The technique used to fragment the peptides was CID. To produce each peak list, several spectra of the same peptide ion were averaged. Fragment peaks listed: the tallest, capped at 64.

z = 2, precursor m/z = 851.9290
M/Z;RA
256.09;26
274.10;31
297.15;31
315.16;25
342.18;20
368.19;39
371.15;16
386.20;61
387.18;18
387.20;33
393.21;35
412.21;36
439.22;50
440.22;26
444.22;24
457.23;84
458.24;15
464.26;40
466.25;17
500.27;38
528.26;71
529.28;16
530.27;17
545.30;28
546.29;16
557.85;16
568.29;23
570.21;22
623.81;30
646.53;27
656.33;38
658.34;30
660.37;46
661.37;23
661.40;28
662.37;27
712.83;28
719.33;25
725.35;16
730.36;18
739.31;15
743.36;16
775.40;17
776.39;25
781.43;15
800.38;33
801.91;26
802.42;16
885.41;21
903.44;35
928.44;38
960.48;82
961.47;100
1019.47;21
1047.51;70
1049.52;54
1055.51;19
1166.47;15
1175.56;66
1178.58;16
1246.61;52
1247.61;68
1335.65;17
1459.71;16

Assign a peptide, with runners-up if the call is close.
TAAAAAAQSGGADPVAAFR (prob. 99%)

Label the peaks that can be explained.
297.15: b4-H2O+
315.16: b4+
368.19: b5-H2O+
386.20: b5+
387.20: b5+ 13C
393.21: y3+
439.22: b6-H2O+
440.22: b6-H2O+ 13C
457.23: b6+
464.26: y4+
500.27: a7+
528.26: b7+
546.29: y5-NH3+
623.81: y13++
656.33: b8+
660.37: y6+
661.37: y6+ 13C
725.35: b9-H2O+
730.36: y16++
743.36: b9+
775.40: y7+
800.38: b10+
903.44: y9+
928.44: b12+
960.48: y10+
961.47: y10+ 13C
1047.51: y11+
1175.56: y12+
1246.61: y13+
1247.61: y13+ 13C
1459.71: y16+

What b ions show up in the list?
b4, b5, b6, b7, b8, b9, b10 and b12.

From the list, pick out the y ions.
y3, y4, y6, y7, y9, y10, y11, y12, y13 and y16.

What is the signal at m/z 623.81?
That's y13++ at m/z 623.81, in other words the last 13 residues (AQSGGADPVAAFR), charge 2+.